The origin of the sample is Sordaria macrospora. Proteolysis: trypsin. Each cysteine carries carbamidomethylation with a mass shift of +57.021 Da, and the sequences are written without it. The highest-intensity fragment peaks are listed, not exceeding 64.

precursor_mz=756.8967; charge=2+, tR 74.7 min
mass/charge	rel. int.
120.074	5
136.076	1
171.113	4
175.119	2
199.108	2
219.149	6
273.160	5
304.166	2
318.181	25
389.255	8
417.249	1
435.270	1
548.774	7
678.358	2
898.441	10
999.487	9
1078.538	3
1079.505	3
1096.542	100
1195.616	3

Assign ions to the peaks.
{"1096.54": "y9", "318.18": "b3", "898.44": "y7", "999.49": "y8", "389.26": "a4", "548.77": "y9 2+", "171.11": "b2", "1195.62": "y10", "1079.51": "y9-NH3", "175.12": "y1", "678.36": "y5", "304.17": "internal GFV", "199.11": "internal PT", "136.08": "Y immonium", "417.25": "b4", "435.27": "y3"}

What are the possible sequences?
LGFVPTGYNEIFR, probability 99%

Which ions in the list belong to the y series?
y1, y3, y5, y7, y8, y9 and y10.